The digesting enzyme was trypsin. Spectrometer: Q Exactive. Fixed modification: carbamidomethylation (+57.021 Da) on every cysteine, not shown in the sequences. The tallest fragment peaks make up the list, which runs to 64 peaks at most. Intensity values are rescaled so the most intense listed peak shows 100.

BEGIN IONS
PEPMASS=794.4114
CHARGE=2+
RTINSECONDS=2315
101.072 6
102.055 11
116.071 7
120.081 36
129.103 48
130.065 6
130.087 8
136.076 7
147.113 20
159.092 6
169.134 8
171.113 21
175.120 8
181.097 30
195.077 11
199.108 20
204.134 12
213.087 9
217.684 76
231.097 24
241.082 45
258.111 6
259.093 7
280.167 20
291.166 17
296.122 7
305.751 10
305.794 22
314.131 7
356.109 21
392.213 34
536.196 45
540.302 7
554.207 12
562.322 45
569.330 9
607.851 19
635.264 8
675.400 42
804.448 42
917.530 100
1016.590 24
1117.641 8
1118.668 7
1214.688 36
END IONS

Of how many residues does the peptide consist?
Its length is 15 residues.

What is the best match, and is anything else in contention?
1) EEDPTVLELGITGSK, firm, 99%

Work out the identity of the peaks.
y1 (147.113); y3 (291.166); y4 (392.213); y6 (562.322); y7 (675.400); y8 (804.448); y9 (917.530); y10 (1016.590); y11 (1117.641); y12 (1214.688); y12++ (607.851); b2 (259.093); y1-H2O (129.103); y1-NH3 (130.087); b2-H2O (241.082); b3-H2O (356.109); b5-H2O (554.207); a1 (102.055); a2 (231.097); LG internal (171.113); PT-H2O internal (181.097); PT internal (199.108); DP internal (213.087); DPT-H2O internal (296.122); DPT internal (314.131); PTVLE internal (540.302)

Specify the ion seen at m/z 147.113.
What appears at m/z 147.113 is y1, namely the last residue (K), charge 1+.

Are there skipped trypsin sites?
Count: 0.

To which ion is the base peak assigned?
m/z 917.530 represents y9, namely the last 9 residues (LELGITGSK), charge 1+.

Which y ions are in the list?
y1, y3, y4, y6, y7, y8, y9, y10, y11 and y12.